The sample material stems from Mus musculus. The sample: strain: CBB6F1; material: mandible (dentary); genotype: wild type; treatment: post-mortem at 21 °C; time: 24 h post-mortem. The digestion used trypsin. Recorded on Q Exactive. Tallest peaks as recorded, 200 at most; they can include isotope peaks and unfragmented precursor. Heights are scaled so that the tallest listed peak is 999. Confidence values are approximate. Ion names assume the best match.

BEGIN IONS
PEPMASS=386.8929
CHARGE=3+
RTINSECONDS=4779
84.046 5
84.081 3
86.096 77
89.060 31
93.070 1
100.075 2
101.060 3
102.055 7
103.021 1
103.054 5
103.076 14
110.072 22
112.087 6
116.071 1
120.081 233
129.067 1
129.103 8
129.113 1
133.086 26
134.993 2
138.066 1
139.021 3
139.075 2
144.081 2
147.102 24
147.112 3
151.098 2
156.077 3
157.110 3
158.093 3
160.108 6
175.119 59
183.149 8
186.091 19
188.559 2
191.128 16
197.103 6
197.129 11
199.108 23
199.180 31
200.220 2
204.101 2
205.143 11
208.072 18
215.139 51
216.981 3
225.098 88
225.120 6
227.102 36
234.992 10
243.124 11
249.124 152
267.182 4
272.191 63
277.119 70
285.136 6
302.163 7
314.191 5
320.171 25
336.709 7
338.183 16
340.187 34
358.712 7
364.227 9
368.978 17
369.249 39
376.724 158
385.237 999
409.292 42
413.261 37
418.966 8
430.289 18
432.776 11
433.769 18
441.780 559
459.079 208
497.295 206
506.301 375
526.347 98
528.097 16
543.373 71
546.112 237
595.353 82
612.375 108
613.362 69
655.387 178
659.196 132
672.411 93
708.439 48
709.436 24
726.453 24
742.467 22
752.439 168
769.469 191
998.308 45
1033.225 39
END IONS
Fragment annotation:
ion	m/z
E-H2O immonium	84.046
L/I immonium	86.096
E immonium	102.055
R-NH3 immonium	112.087
F immonium	120.081
R immonium	129.113
y1-H2O	157.110
y1-NH3	158.093
y1	175.119
int. PE-CO	199.108
int. PE	227.102
a2	249.124
y4^2	272.191
b2	277.119
y2-NH3	314.191
y5^2	336.709
int. ELP	340.187
y6-NH3^2	376.724
y6^2	385.237
y3-NH3	413.261
y3	430.289
y7-H2O^2	432.776
y7^2	441.780
y8-H2O^2	497.295
y8^2	506.301
y4-NH3	526.347
y4	543.373
int. PELVR	595.353
y5-NH3	655.387
y5	672.411
y6-NH3	752.439
y6	769.469
Likeliest peptide: FELPELVRR
Match confidence: 99%
Formula: C53H87N15O14; Theoretical neutral mass: 1157.6557 Da; Precursor mass error: +1.0 ppm; Matched intensity: 71%; Backbone bonds with an ion: 7 of 8; Species: Mus musculus; Precursor neutral mass: 1157.657 Da; Order taken from the database: V7-R8